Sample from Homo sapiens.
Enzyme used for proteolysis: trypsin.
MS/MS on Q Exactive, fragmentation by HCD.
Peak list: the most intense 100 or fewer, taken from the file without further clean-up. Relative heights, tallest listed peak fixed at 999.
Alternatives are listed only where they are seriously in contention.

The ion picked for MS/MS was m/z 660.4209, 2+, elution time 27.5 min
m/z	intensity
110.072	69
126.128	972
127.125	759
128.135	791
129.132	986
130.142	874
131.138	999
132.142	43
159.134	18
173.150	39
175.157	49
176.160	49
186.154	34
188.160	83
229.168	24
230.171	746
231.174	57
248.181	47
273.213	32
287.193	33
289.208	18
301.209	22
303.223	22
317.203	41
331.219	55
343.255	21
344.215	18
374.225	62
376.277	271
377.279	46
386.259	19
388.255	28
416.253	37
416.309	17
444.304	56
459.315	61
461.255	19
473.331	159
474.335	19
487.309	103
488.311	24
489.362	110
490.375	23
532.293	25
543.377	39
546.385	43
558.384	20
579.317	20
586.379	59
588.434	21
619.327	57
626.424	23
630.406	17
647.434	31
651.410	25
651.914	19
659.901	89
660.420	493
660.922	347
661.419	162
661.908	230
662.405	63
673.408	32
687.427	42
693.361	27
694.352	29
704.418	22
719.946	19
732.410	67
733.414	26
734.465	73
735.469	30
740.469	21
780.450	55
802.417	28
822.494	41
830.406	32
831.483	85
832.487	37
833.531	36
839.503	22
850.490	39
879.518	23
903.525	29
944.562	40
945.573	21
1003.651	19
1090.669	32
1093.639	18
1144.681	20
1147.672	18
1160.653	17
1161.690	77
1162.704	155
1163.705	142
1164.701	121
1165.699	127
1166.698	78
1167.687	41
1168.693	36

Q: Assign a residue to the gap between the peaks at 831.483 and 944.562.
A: The distance between the peaks is 113.079, which fits the residue mass of leucine or isoleucine (L/I), 113.084.

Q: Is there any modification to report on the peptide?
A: Yes. Modification list: a TMT 6/10/11-plex tag on the N-terminus and a TMT 6/10/11-plex tag on K9.

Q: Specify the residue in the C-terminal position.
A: It is lysine (K).

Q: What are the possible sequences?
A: [+229.1629]-GSSASLVLK[+229.1629]
Posterior probability: 99%

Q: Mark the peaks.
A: reporter (126.128); reporter (127.125); reporter (128.135); reporter (129.132); reporter (130.142); reporter (131.138); reporter 13C (132.142); cleaved tag (230.171); cleaved tag 13C (231.174); b1 (287.193); b2 (374.225); y1 (376.277); y1 13C (377.279); y5-NH3++ (386.259); b3 (461.255); y2 (489.362); b4 (532.293); y3 (588.434); b5 (619.327); precursor-H2O++ (651.410); precursor-H2O++ 13C (651.914); precursor++ (660.420); precursor++ 13C (660.922); precursor++ 13C2 (661.419); a6 (704.418); b6 (732.410); b6 13C (733.414); b7 (831.483); b7 13C (832.487); b8 (944.562); b8 13C (945.573)

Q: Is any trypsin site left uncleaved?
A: Missed sites: 0.

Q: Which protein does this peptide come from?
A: Solute carrier family 25 member 3 (SLC25A3, Q00325), residues 296 to 304.